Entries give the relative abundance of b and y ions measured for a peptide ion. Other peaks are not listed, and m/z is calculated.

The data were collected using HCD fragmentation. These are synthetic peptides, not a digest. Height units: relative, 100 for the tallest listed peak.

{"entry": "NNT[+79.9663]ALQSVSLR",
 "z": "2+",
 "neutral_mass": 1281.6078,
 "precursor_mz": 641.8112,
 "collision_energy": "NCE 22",
 "mzs": [689.39, 802.48, 561.34, 375.24, 873.52, 229.09, 594.23, 481.14, 1054.53, 410.11, 722.29, 474.30, 175.12, 908.39, 288.20, 1108.50],
 "intensities": [100, 68, 64, 56, 36, 30, 29, 26, 22, 19, 16, 12, 11, 10, 9, 5],
 "annotation": ["y6", "y7", "y5", "y3", "y8", "b2", "b5", "b4", "y9", "b3", "b6", "y4", "y1", "b8", "y2", "b10"]}

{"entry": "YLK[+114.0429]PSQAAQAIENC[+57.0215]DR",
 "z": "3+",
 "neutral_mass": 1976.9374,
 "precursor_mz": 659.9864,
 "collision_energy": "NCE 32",
 "mzs": [693.26, 877.38, 806.35, 1005.44, 519.29, 564.22, 175.12, 1076.48, 277.15, 902.47, 973.51, 451.74, 450.18, 831.44, 851.40, 487.26, 1147.52, 416.22, 551.29, 586.81, 1172.61, 730.33, 290.15, 703.38, 1101.57, 1362.61, 308.68, 352.19, 403.68, 1275.57, 1459.66],
 "intensities": [100, 98, 86, 53, 52, 49, 24, 22, 19, 14, 14, 11, 9, 9, 9, 8, 8, 6, 5, 5, 5, 4, 3, 3, 3, 3, 2, 2, 2, 2, 2],
 "annotation": ["y5", "y7", "y6", "y8", "b3", "y4", "y1", "y9", "b2", "b7", "b8", "b7^2", "y3", "b6", "y14^2", "b8^2", "y10", "b6^2", "b9^2", "b10^2", "b10", "y13^2", "y2", "b5", "b9", "y12", "b4^2", "b5^2", "y6^2", "y11", "y13"]}

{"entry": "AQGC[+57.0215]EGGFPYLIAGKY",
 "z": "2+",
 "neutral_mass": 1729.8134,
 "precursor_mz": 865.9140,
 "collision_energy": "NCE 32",
 "mzs": [438.23, 200.10, 924.52, 367.20, 551.32, 257.12, 310.18, 1185.63, 664.40, 1531.72, 807.31, 1314.67, 1128.61, 182.08, 417.16, 1071.59, 546.20, 1180.51, 660.24, 827.47, 1067.43, 1474.70, 1293.59, 904.36],
 "intensities": [100, 64, 50, 45, 39, 27, 25, 21, 16, 14, 12, 12, 8, 7, 7, 5, 4, 4, 3, 3, 3, 3, 2, 1],
 "annotation": ["y4", "b2", "y8", "y3", "y5", "b3", "y2", "y11", "y6", "y14", "b8", "y12", "y10", "y1", "b4", "y9", "b5", "b11", "b7", "y7", "b10", "y13", "b12", "b9"]}

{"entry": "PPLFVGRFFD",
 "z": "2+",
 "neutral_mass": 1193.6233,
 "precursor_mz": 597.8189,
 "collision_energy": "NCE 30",
 "mzs": [549.29, 887.44, 1097.58, 740.37, 1000.53, 641.30, 308.20, 531.30, 455.27, 195.11, 384.23, 457.77, 281.11, 554.33, 134.04, 444.22, 584.28, 500.77],
 "intensities": [100, 93, 68, 48, 46, 40, 17, 17, 15, 13, 6, 6, 5, 5, 2, 2, 2, 1],
 "annotation": ["y9^2", "y7", "y9", "y6", "y8", "y5", "b3", "b9^2", "b4", "b2", "b7^2", "b8^2", "y2", "b5", "y1", "y7^2", "y4", "y8^2"]}

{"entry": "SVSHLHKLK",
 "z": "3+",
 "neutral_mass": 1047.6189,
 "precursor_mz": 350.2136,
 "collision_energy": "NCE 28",
 "mzs": [431.77, 638.43, 147.11, 525.35, 388.25, 187.11, 260.20, 481.30, 388.29, 775.49],
 "intensities": [100, 45, 37, 27, 25, 18, 18, 16, 10, 4],
 "annotation": ["y7^2", "y5", "y1", "y4", "y6^2", "b2", "y2", "y8^2", "y3", "y6"]}

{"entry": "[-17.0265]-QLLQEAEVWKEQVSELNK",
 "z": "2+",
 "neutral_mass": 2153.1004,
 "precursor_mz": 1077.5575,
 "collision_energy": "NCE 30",
 "mzs": [595.31, 795.39, 261.16, 1260.66, 666.35, 1074.58, 590.31, 466.27, 946.48, 338.21, 1359.73, 894.46, 147.11, 374.24, 1559.81, 780.41, 689.38, 1488.77, 1337.67, 1688.85, 817.44],
 "intensities": [100, 67, 64, 63, 58, 52, 46, 43, 43, 39, 33, 28, 26, 26, 24, 23, 21, 21, 19, 19, 18],
 "annotation": ["b5", "b7", "y2", "y10", "b6", "y9", "y5", "b4", "y8", "b3", "y11", "b8", "y1", "y3", "y13", "y13^2", "y6", "y12", "b11", "y14", "y7"]}